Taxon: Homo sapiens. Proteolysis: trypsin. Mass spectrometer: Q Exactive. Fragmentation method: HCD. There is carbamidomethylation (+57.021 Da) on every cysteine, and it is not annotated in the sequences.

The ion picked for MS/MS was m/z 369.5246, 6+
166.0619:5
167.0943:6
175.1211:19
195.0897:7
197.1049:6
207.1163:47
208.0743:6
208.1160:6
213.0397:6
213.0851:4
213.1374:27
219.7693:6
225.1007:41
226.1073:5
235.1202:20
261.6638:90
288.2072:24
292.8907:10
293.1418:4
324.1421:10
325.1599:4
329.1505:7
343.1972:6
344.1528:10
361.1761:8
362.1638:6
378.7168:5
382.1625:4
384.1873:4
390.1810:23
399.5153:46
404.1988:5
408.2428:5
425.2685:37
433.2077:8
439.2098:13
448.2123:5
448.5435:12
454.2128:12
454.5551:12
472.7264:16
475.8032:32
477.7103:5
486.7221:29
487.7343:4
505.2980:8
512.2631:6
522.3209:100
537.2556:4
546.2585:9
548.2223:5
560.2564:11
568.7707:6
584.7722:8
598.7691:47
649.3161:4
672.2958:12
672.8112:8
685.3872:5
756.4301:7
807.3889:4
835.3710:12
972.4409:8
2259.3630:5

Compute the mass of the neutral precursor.
2211.104 Da, which is the difference m/z − 1.00728 multiplied by 6.

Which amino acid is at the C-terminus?
The residue is arginine (R).

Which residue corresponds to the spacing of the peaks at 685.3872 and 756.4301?
The separation is 71.0429, consistent with alanine (A) at residue mass 71.0371.

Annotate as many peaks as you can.
| m/z | ion |
|---|---|
| 175.1211 | y1 |
| 288.2072 | y2 |
| 425.2685 | y3 |
| 213.1374 | y3²⁺ |
| 522.3209 | y4 |
| 261.6638 | y4²⁺ |
| 685.3872 | y5 |
| 343.1972 | y5²⁺ |
| 756.4301 | y6 |
| 378.7168 | y6²⁺ |
| 225.1007 | b2 |
| 362.1638 | b3 |
| 548.2223 | b5 |
| 598.7691 | b10²⁺ |
| 399.5153 | b10³⁺ |
| 672.2958 | b11²⁺ |
| 448.5435 | b11³⁺ |
| 408.2428 | y3-NH3 |
| 505.2980 | y4-NH3 |
| 344.1528 | b3-H2O |
| 197.1049 | a2 |
| 167.0943 | internal HG-CO |
| 195.0897 | internal HG |
| 235.1202 | internal PH |

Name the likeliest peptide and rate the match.
- SHHGEHERPEFIAYPHLR: very high, 99%